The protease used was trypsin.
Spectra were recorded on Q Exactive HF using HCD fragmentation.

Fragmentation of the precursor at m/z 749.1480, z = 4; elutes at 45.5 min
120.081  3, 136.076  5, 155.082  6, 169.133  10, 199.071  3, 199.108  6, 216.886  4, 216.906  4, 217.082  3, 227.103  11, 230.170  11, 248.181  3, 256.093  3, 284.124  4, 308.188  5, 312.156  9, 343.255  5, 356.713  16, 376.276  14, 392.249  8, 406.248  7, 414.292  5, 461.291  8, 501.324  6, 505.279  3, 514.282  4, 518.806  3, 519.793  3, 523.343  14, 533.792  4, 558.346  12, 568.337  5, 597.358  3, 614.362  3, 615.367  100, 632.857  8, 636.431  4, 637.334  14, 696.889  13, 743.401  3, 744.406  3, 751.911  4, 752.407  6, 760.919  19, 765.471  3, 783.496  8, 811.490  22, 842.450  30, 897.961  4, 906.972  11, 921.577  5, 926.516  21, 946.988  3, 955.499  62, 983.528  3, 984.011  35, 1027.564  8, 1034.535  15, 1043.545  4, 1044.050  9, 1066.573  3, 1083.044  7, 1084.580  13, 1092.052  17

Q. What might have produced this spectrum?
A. [TMT6plex]-LASGGPVDTGPEYQQEVDRELFK[TMT6plex] [99%]

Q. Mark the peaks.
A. 615.367 b5, 955.499 y13^2+, 984.011 y14^2+, 842.450 y11^2+, 811.490 b7, 926.516 b8, 760.919 y10^2+, 1092.052 y16^2+, 1034.535 y15^2+, 523.343 y2, 376.276 y1, 637.334 y13^3+, 696.889 y9^2+, 1084.580 b10, 558.346 b4, 906.972 y12^2+, 230.170 cleaved tag, 227.103 internal PE, 312.156 internal PVD, 1027.564 b9, 461.291 y5^2+, 783.496 a7, 632.857 y8^2+, 1083.044 y16-H2O^2+, 501.324 b3, 155.082 internal GP, 752.407 y10-NH3^2+, 199.108 internal PE-CO, 414.292 b2, 568.337 y7^2+, 343.255 b1, 921.577 y5, 136.076 immonium Y, 897.961 y12-H2O^2+, 636.431 y3, 751.911 y10-H2O^2+, 284.124 internal GPE, 199.071 internal DT-H2O, 1066.573 b10-H2O, 217.082 internal DT, 120.081 immonium F, 765.471 y4, 518.806 y6^2+, 946.988 y13-NH3^2+, 597.358 b5-H2O

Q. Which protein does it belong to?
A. ATP synthase peripheral stalk subunit F6, mitochondrial (Atp5pf, P21571), residues 55 to 77.

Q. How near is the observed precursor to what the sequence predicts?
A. The deviation from the calculated m/z of 749.1460 is +2.7 ppm.

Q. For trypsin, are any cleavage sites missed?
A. Missed cleavages: 1; C-terminal to R19.